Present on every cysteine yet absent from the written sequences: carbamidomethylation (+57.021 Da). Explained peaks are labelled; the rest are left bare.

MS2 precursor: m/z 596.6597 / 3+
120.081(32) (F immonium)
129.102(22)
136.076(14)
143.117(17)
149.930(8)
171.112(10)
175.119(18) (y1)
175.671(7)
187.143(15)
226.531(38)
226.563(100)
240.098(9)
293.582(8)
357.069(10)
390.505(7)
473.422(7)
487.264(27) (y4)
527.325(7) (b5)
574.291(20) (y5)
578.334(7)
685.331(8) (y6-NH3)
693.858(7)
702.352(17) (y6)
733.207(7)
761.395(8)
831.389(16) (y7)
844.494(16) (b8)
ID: VKLDAVAFIEQSPSQR
Est. probability: 90%
Other candidates: none close
Mods: none
Chemical formula: C79H130N22O25
Bonds covered: 7 of 15
Protein match: Diphthine--ammonia ligase (FOMPIDRAFT_49117, S8EHP2)
Location: 334-349
Stretches of unproven order: V1-A5, V6-F8, P13-Q15

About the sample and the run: The origin of the sample is Fomitopsis pinicola. Proteins were proteolysed with trypsin. The mass spectrometer used for acquisition was Orbitrap Exploris 480.